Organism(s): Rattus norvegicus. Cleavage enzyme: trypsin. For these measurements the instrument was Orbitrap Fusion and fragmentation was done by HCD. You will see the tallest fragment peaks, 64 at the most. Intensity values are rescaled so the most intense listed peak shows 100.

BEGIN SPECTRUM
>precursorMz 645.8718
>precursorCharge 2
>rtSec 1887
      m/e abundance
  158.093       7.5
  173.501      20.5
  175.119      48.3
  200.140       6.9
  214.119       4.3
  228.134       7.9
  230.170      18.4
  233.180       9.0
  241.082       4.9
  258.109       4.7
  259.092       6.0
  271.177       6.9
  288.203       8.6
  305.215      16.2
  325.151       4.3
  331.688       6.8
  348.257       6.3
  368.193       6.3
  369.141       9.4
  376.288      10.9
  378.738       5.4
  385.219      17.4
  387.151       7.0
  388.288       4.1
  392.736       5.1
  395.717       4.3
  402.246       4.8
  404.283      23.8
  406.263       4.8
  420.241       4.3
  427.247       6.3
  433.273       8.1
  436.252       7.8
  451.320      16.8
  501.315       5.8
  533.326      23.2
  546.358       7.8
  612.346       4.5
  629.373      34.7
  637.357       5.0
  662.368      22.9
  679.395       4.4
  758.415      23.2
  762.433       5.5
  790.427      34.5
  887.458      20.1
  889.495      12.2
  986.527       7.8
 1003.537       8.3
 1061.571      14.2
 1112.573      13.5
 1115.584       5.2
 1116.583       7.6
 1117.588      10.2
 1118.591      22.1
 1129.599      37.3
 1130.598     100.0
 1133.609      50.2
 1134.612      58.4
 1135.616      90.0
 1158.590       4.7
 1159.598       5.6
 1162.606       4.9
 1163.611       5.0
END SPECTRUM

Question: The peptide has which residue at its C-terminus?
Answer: That is arginine (R).

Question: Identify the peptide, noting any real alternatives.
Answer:
#1 [TMTpro]-VEEQVNLR - confident, 99%

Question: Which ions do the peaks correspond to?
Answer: y1-NH3 158.093, y1 175.119, y2-NH3 271.177, y2 288.203, whole tag 305.215, EEQ-H2O internal 369.141, a1 376.288, y3-NH3 385.219, EEQ internal 387.151, y3 402.246, b1 404.283, y4 501.315, b2 533.326, y5-NH3 612.346, y5 629.373, precursor-NH3(2+) 637.357, b3 662.368, y6 758.415, a4 762.433, b4 790.427, y7 887.458, b5 889.495, b6 1003.537

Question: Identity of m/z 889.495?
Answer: The ion observed at m/z 889.495 is b5. It represents the first 5 residues (VEEQV), charge 1+.

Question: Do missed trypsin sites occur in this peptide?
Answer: There are none.

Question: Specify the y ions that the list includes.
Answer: y1, y2, y3, y4, y5, y6 and y7.

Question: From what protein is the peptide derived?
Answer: Spectrin beta chain (LOC314251, A6HCB4), residues 1434 to 1441; the same sequence is also encoded elsewhere (other genes: 1).